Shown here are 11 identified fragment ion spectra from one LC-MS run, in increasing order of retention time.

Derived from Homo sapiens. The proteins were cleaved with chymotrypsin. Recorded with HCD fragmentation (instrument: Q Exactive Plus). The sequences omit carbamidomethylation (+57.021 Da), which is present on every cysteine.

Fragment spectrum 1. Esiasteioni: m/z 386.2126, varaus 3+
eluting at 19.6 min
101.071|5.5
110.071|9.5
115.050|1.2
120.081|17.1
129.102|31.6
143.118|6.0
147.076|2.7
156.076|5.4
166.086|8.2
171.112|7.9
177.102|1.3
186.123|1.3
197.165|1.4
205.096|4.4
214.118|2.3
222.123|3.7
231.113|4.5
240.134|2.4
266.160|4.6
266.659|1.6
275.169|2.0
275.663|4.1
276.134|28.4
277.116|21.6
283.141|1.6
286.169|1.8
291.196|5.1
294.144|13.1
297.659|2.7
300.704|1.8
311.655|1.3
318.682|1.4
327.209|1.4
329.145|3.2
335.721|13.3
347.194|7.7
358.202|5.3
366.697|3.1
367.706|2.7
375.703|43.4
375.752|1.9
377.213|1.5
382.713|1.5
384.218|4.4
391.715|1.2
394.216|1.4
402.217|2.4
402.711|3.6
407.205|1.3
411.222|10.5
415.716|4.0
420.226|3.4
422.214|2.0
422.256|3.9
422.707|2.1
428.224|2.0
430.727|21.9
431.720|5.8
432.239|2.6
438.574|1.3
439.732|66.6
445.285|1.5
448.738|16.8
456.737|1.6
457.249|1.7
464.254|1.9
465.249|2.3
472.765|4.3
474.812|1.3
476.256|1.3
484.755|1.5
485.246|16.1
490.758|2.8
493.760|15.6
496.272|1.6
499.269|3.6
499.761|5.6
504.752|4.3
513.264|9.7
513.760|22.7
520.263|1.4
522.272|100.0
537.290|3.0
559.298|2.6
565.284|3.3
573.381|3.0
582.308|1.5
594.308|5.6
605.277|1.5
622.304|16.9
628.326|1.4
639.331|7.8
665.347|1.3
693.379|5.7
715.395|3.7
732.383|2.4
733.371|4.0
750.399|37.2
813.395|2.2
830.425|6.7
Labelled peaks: y9(2+) at 522.272, y2-H2O at 276.134, y9-NH3(2+) at 513.760, y2-NH3 at 277.116, imm. F at 120.081, y8-NH3(2+) at 485.246, y8(2+) at 493.760, y2 at 294.144, y9-H2O(2+) at 513.264, imm. H at 110.071, y1 at 166.086, b2 at 171.112, y6 at 830.425, a2 at 143.118, imm. Q at 101.071, y5(2+) at 358.202, y6(2+) at 415.716, y5 at 715.395, GGVD internal at 329.145, DRHK internal at 537.290, y4 at 559.298, GGV internal at 214.118, y7(2+) at 465.249, y6-NH3 at 813.395, GVDR internal at 428.224, y7-NH3(2+) at 456.737, b9(2+) at 496.272, y8-H2O(2+) at 484.755, HKQ internal at 394.216, y6-NH3(2+) at 407.205
Assignment: LGGVDRHKQF, probability 0.99

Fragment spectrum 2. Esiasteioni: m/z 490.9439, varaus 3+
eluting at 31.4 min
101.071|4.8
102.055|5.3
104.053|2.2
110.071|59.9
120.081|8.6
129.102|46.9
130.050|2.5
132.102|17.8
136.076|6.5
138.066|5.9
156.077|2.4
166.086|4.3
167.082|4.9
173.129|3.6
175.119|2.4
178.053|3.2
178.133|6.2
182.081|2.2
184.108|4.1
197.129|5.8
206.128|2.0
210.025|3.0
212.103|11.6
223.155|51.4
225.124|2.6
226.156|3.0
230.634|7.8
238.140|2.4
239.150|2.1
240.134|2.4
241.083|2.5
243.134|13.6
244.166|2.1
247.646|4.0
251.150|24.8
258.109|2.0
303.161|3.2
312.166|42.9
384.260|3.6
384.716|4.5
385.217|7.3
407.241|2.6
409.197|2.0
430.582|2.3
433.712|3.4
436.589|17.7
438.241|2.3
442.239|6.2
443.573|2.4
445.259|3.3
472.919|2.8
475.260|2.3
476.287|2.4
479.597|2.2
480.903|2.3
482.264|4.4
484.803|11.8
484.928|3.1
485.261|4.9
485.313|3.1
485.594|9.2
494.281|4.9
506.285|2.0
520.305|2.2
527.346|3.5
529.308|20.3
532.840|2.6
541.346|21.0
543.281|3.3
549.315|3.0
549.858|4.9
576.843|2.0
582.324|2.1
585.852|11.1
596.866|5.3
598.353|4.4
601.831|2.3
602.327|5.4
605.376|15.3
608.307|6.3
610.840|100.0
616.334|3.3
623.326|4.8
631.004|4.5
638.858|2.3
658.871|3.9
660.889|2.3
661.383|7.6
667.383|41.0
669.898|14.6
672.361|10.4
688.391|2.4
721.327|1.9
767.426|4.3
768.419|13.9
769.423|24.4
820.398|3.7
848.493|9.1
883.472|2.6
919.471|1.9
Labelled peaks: y10(2+) at 610.840, imm. H at 110.071, a2 at 223.155, y4(2+) at 312.166, y11(2+) at 667.383, b2 at 251.150, b8 at 848.493, imm. Y at 136.076, y10-NH3(2+) at 602.327, imm. E at 102.055, precursor-NH3(3+) at 485.261, y3 at 494.281, y4 at 623.326, y3(2+) at 247.646, y11-NH3(2+) at 658.871, y6-NH3 at 820.398, GVKV internal at 384.260, y11(3+) at 445.259, y4-H2O(2+) at 303.161, b4 at 407.241, y10-H2O(2+) at 601.831, y1 at 182.081, y9(2+) at 582.324, y7-NH3 at 919.471, y5-NH3 at 721.327
Assignment: HIGVKVVDERRY, probability 0.99

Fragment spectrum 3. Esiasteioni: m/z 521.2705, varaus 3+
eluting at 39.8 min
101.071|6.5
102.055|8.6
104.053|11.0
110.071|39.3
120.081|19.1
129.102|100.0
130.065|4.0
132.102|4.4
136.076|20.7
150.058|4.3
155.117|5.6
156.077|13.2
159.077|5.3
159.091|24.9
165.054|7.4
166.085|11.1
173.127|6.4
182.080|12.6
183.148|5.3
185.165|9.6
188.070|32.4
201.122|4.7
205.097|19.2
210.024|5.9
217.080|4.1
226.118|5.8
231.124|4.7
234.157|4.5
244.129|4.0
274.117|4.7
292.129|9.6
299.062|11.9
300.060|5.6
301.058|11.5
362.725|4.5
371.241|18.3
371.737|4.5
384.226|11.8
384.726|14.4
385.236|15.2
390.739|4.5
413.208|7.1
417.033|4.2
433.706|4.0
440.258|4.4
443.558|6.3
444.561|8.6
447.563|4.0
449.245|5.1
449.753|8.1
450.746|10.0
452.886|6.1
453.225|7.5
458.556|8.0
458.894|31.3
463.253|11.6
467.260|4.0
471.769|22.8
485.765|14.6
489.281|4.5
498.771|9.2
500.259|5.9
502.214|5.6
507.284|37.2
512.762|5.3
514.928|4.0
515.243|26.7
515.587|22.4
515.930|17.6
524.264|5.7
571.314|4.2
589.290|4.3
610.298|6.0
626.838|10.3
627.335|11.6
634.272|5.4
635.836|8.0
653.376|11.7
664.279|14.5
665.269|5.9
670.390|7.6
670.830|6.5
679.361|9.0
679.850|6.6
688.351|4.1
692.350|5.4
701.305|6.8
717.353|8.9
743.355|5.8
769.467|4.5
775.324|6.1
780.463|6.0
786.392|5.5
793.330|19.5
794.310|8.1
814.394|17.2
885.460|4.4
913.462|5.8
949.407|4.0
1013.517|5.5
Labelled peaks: imm. W at 159.091, precursor-NH3(3+) at 515.587, y6 at 793.330, y1 at 205.097, b8(2+) at 385.236, y5 at 664.279, b7-NH3 at 653.376, b12-NH3(2+) at 627.335, b12-H2O(2+) at 626.838, y2 at 292.129, b13(2+) at 679.361, y13(2+) at 717.353, imm. E at 102.055, b9(2+) at 449.753, b12(2+) at 635.836, b7 at 670.390, y12-H2O(2+) at 679.850, b13-NH3(2+) at 670.830, y6-H2O at 775.324, EDKE internal at 502.214, b10 at 1013.517, y2-H2O at 274.117, b8 at 769.467, b11(2+) at 571.314, y8 at 949.407
Assignment: KGRGITGVEDKESW, probability 0.99

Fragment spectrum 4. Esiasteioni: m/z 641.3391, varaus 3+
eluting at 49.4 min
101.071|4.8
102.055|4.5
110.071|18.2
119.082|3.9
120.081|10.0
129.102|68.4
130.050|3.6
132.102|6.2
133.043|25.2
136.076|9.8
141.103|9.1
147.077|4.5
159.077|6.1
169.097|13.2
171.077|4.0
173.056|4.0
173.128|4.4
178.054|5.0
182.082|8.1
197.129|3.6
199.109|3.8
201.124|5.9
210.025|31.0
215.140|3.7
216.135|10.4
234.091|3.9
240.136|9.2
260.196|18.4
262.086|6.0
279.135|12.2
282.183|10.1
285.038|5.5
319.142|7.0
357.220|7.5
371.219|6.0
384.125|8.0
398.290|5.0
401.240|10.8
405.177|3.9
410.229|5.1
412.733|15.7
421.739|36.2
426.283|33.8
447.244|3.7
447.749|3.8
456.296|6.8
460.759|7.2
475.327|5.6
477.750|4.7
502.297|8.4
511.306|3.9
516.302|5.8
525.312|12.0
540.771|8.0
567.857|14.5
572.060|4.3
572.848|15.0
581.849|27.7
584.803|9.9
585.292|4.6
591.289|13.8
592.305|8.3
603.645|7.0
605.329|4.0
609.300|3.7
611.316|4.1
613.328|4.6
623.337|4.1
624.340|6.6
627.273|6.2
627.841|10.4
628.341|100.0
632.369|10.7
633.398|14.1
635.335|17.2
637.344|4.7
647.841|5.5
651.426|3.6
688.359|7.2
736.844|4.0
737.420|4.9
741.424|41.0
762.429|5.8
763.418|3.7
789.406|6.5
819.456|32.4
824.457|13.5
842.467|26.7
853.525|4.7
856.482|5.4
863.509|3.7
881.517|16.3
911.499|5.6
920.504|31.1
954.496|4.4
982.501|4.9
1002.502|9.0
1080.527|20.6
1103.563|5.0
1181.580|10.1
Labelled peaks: b6 at 628.341, b7 at 741.424, b8(2+) at 421.739, y8 at 819.456, y9 at 920.504, b8 at 842.467, imm. C(cam) at 133.043, y10 at 1080.527, y2 at 260.196, precursor-H2O(3+) at 635.335, b8-H2O(2+) at 412.733, y6 at 633.398, y11(2+) at 591.289, b8-H2O at 824.457, SK internal at 216.135, y11 at 1181.580, b2-NH3(2+) at 120.081, b9 at 1002.502, y10(2+) at 540.771, b3 at 357.220, y9(2+) at 460.759, b4 at 456.296, y1 at 132.102, TG internal at 159.077, TC internal at 262.086, b7(2+) at 371.219, VT internal at 201.124, y7 at 762.429, y4 at 475.327, y12(2+) at 647.841, y8(2+) at 410.229, b10 at 1103.563, imm. E at 102.055, VT-CO internal at 173.128, b6-NH3 at 611.316, GD internal at 173.056, TC-CO internal at 234.091, IT internal at 215.140, IT-H2O internal at 197.129
Assignment: RVTVGDITCTGEGTSKKL, probability 0.99

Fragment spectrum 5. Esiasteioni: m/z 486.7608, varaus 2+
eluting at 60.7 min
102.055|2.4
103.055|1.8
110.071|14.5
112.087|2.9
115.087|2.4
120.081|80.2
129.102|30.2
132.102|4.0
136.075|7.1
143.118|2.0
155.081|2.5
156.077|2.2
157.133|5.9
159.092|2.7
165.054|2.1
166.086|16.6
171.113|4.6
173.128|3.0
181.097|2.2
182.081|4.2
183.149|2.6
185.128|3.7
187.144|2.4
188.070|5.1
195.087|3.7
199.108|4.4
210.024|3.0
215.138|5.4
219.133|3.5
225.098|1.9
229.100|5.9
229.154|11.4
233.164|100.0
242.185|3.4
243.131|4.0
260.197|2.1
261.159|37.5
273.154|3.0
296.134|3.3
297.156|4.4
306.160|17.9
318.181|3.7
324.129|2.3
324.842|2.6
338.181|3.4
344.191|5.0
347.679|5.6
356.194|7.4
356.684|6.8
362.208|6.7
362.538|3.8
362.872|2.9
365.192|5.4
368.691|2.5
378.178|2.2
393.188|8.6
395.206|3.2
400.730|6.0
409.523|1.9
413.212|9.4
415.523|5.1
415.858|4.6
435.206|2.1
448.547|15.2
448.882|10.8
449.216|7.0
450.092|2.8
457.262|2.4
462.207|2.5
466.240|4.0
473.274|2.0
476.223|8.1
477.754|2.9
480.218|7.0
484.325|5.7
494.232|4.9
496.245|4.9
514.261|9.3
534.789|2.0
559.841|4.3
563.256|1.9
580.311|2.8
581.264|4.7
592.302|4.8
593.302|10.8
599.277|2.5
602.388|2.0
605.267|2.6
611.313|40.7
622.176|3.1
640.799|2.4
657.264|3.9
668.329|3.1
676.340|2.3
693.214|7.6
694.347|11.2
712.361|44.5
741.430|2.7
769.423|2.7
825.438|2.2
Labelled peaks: a2 at 233.164, imm. F at 120.081, y7 at 712.361, y6 at 611.313, b2 at 261.159, y6(2+) at 306.160, imm. H at 110.071, y7-H2O at 694.347, y6-H2O at 593.302, y4 at 413.212, y5 at 514.261, PTGH internal at 393.188, y3 at 356.194, PTGHS internal at 480.218, y7(2+) at 356.684, b3 at 362.208, y7-H2O(2+) at 347.679, IT internal at 215.138, y5-H2O at 496.245, TP-CO internal at 171.113, TP internal at 199.108, y6-H2O(2+) at 297.156, y1 at 132.102, GH internal at 195.087, y2 at 219.133, y3-H2O at 338.181, TGH internal at 296.134, y4-H2O at 395.206, precursor-H2O(2+) at 477.754, b7-H2O(2+) at 368.691, IT-CO internal at 187.144, y8 at 825.438, TP-H2O internal at 181.097, HS internal at 225.098
Assignment: FITPTGHSL, probability 0.99

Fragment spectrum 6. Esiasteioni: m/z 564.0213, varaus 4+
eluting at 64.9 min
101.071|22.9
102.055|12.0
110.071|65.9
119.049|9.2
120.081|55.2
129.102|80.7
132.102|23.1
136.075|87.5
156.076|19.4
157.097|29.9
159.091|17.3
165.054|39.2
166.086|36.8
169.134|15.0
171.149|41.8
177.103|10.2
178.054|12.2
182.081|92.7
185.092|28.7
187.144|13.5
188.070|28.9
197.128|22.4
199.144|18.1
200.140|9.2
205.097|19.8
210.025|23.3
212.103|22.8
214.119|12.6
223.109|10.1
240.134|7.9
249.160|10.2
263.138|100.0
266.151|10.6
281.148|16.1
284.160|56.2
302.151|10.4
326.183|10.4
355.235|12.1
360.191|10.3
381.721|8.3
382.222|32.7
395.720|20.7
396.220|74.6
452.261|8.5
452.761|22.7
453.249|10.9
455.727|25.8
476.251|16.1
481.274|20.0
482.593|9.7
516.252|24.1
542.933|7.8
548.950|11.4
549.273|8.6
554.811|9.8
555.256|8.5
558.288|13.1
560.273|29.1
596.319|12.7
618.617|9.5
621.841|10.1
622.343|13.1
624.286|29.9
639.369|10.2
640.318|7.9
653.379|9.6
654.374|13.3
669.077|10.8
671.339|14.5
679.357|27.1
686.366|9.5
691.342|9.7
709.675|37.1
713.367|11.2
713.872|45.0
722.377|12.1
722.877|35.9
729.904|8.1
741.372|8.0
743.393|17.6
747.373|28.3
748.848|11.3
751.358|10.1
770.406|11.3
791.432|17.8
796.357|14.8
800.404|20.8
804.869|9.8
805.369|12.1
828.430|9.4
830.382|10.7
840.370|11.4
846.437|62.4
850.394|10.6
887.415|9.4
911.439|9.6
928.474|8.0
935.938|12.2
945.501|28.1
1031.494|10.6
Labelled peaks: y2 at 263.138, imm. Y at 136.075, imm. H at 110.071, b3 at 284.160, imm. F at 120.081, y1 at 166.086, y15(3+) at 624.286, a2 at 157.097, b2 at 185.092, y8(2+) at 516.252, y15(2+) at 935.938, imm. E at 102.055, y12(2+) at 748.848, y13(2+) at 830.382, y8 at 1031.494, b3-H2O at 266.151, y11(2+) at 691.342, PNYHK internal at 640.318
Assignment: SPVVPNYDNVHPNYHKEPF, probability 0.99

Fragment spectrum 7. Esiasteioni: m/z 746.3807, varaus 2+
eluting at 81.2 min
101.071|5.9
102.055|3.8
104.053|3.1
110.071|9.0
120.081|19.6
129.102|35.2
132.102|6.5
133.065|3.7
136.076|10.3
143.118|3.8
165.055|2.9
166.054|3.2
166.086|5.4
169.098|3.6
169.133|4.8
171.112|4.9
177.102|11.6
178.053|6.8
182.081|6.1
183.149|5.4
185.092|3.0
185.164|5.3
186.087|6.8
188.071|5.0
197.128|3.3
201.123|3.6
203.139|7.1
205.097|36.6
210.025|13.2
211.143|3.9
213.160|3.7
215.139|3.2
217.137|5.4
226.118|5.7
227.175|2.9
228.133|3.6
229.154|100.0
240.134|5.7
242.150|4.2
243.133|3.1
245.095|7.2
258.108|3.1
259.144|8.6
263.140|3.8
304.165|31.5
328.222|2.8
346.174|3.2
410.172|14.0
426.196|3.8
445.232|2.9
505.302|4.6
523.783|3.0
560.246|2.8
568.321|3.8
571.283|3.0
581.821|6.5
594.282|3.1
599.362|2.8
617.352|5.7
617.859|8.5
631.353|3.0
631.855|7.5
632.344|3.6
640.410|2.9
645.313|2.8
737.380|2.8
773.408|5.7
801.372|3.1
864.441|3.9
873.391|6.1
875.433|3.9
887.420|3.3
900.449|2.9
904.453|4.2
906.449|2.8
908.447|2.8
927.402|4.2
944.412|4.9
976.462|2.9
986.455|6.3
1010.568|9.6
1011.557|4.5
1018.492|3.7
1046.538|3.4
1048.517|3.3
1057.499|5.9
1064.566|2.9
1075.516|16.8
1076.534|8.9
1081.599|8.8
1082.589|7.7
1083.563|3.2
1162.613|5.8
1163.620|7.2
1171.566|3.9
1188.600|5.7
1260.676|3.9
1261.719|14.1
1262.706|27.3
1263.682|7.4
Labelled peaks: b2 at 205.097, b3 at 304.165, imm. F at 120.081, y10 at 1075.516, a2 at 177.102, y2 at 203.139, y1 at 132.102, imm. Q at 101.071, y10-H2O at 1057.499, y11 at 1188.600, y7 at 773.408, y8 at 904.453, y11-NH3 at 1171.566, imm. E at 102.055, y9 at 1018.492, y8-NH3 at 887.420, imm. M at 104.053, b6-NH3 at 571.283, y6 at 645.313, precursor-H2O(2+) at 737.380
Assignment: GFVIGNMKEQGQAL, probability 0.99

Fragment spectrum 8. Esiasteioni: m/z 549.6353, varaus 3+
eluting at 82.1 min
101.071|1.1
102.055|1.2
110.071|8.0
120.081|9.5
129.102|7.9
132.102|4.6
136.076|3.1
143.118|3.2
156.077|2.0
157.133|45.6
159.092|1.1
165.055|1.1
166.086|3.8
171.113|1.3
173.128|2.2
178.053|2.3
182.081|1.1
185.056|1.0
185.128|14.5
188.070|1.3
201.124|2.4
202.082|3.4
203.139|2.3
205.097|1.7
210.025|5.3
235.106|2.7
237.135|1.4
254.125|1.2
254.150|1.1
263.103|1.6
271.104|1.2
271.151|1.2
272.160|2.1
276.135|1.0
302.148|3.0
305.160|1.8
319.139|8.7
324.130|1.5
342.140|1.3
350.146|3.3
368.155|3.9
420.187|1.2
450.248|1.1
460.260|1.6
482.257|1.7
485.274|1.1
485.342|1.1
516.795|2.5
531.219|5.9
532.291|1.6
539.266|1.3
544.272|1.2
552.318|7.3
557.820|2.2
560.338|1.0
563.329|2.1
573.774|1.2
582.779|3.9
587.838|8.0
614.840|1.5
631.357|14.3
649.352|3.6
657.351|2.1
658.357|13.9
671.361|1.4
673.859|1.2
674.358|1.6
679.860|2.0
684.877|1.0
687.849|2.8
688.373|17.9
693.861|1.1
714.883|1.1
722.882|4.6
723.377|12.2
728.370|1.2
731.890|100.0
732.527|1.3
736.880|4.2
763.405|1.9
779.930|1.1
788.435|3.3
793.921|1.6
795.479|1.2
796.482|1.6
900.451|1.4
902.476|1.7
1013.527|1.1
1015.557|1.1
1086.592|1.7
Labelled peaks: y13(2+) at 731.890, a2 at 157.133, y12(2+) at 688.373, b2 at 185.128, y11(2+) at 631.357, y13-NH3(2+) at 723.377, imm. F at 120.081, y10(2+) at 587.838, y9(2+) at 552.318, y13-H2O(2+) at 722.882, y1 at 166.086, SN internal at 202.082, y14(2+) at 788.435, y8(2+) at 516.795, LS internal at 201.124, LS-CO internal at 173.128, b3 at 272.160, y4 at 563.329, y12-NH3(2+) at 679.860, y6 at 763.405, y2-NH3 at 305.160, y7-NH3 at 902.476, y9-NH3 at 1086.592, y5-H2O at 674.358, y7(2+) at 460.260, b6 at 544.272, imm. E at 102.055, y3 at 450.248, imm. Q at 101.071, b3-H2O at 254.150, y8-NH3 at 1015.557
Assignment: ALSNSAAIRAEIQRF, probability 0.99

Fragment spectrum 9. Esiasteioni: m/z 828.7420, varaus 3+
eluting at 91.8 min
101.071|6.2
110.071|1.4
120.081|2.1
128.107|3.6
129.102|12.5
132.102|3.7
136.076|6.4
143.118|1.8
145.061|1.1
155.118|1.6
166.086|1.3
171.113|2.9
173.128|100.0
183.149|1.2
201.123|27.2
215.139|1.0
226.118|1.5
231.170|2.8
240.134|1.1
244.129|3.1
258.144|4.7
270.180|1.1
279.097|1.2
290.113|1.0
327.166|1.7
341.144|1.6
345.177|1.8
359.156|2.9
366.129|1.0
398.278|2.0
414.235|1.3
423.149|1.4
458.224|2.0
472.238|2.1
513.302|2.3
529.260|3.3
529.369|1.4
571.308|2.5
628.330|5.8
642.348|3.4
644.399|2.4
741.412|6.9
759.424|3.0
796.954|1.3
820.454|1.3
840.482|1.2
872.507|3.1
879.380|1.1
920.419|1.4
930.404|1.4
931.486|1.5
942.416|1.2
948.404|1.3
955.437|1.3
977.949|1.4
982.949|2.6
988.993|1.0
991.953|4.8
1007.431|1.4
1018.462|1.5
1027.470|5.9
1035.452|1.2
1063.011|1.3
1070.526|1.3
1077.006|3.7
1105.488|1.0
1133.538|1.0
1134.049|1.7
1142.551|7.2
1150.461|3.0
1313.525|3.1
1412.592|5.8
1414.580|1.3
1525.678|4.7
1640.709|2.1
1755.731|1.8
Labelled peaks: a2 at 173.128, b2 at 201.123, y21(2+) at 1142.551, y7-H2O at 741.412, imm. Y at 136.076, b3 at 258.144, y1 at 132.102, DK internal at 244.129, y8 at 872.507, y7 at 759.424, VA internal at 171.113, DDK internal at 359.156, y2 at 231.170, y6 at 644.399, IDDK internal at 472.238, KVAV internal at 398.278, DDKV internal at 458.224, b4 at 345.177, VA-CO internal at 143.118, y21-H2O(2+) isotope at 1134.049, b4-H2O at 327.166, y17(2+) at 931.486, imm. H at 110.071, y5 at 529.369, GSYD internal at 423.149, DKVA internal at 414.235, y19(2+) at 1070.526, YD internal at 279.097, GS internal at 145.061, VAV internal at 270.180, b3-H2O at 240.134, LT internal at 215.139, SYD internal at 366.129, y18(2+) at 988.993, y21-H2O(2+) at 1133.538
Assignment: TVGSYDSLTSHSDYVIDDKVAVL, probability 0.99

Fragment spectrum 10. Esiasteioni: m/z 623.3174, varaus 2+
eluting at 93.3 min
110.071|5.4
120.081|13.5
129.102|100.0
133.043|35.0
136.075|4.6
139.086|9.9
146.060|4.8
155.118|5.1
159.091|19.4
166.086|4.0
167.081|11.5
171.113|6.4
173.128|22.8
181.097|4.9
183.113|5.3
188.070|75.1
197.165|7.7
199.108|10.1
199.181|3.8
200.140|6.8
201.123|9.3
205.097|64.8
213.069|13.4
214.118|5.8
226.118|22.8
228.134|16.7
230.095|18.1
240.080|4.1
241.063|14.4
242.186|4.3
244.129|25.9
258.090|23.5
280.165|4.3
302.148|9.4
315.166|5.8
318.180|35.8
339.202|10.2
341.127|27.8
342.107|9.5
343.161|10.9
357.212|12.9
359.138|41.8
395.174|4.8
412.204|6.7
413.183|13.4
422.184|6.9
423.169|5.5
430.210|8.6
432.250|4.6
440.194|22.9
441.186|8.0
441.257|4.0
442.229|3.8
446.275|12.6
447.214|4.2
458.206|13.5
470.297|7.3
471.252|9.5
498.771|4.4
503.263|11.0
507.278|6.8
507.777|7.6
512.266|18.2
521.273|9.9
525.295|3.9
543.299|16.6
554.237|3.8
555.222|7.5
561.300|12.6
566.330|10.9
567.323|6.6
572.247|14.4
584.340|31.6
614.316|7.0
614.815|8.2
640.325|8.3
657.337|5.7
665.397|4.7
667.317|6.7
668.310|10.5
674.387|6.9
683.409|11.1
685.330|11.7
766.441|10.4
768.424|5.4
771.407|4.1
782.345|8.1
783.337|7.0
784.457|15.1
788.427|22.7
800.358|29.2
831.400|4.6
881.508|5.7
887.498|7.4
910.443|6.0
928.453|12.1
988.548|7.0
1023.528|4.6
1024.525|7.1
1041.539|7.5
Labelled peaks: y1 at 205.097, b3 at 359.138, y2 at 318.180, a1 at 133.043, b7 at 800.358, b3-H2O at 341.127, DK internal at 244.129, b2 at 258.090, b4-H2O at 440.194, TV-CO internal at 173.128, y6 at 788.427, imm. W at 159.091, b9-H2O(2+) at 512.266, a2 at 230.095, NL internal at 228.134, y9(2+) at 543.299, b5 at 572.247, b4 at 458.206, LDK internal at 357.212, y3 at 446.275, y4 at 561.300, b8 at 928.453, b6 at 685.330, NLD internal at 343.161, b6-NH3 at 668.310, PT internal at 199.108, b9(2+) at 521.273, NLDK internal at 471.252, TV internal at 201.123, a4 at 430.210, PTVNLD internal at 640.325, precursor-H2O(2+) isotope at 614.815, b7-H2O at 782.345, b9 at 1041.539, b5-NH3 at 555.222, y7 at 887.498, LDKL internal at 470.297, precursor-H2O(2+) at 614.316, b7-NH3 at 783.337, y8 at 988.548, y5 at 674.387, NL-CO internal at 200.140, b6-H2O at 667.317, PT-CO internal at 171.113, b8-H2O at 910.443, TVN internal at 315.166, VN internal at 214.118, a6 at 657.337, TV-H2O internal at 183.113, PT-H2O internal at 181.097, b9-H2O at 1023.528, KL internal at 242.186, y6-NH3 at 771.407, b2-H2O at 240.080, VNLD internal at 442.229, b5-H2O at 554.237
Assignment: CPTVNLDKLW, probability 0.99

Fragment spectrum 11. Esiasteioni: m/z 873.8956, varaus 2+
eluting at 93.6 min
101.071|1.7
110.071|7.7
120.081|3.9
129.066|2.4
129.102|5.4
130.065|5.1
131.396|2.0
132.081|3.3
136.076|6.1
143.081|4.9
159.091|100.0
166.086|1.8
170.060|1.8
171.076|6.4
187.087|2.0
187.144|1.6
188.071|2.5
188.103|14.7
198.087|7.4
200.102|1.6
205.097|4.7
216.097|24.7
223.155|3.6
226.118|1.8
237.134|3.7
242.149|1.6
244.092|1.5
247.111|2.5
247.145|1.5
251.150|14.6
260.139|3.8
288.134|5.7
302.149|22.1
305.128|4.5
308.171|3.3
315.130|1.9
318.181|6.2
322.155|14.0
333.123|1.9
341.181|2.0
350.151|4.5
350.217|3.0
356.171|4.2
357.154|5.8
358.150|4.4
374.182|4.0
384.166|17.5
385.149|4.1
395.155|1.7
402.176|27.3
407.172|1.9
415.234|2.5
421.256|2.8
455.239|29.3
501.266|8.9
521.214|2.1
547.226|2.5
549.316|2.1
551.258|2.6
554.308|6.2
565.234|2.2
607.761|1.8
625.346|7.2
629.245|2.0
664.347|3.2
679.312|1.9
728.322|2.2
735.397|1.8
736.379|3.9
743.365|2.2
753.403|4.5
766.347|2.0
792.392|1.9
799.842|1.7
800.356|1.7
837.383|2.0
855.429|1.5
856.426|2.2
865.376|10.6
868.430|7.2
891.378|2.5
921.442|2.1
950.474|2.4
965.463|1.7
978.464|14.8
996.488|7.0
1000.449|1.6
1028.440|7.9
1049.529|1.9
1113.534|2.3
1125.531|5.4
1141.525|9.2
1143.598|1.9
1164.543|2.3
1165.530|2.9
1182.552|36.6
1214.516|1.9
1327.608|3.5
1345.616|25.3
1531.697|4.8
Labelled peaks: imm. W at 159.091, y10 at 1182.552, y3 at 455.239, b3 at 402.176, y11 at 1345.616, b2 at 216.097, b3-H2O at 384.166, a2 at 188.103, HL internal at 251.150, WY-CO internal at 322.155, precursor-NH3(2+) at 865.376, imm. H at 110.071, b2-H2O at 198.087, y5 at 625.346, y7 at 868.430, y8 at 996.488, y2 at 318.181, y4 at 554.308, imm. Y at 136.076, TW internal at 288.134, y9 at 1125.531, y12 at 1531.697, y1 at 205.097, y6 at 753.403, WY internal at 350.151, b3-NH3 at 385.149, a3 at 374.182, y6-NH3 at 736.379, TW-CO internal at 260.139, VH internal at 237.134, HL-CO internal at 223.155, y11-H2O at 1327.608, AVH internal at 308.171, VHL internal at 350.217, y10-NH3 at 1165.530, AVHL internal at 421.256, b4-H2O at 547.226, y10-H2O at 1164.543, b4 at 565.234, y12(2+) at 766.347, y1-H2O at 187.087, WYG internal at 407.172, GEQ internal at 315.130, imm. Q at 101.071, QA internal at 200.102, QD internal at 244.092
Assignment: NTWYGEQDQAVHLW, probability 0.99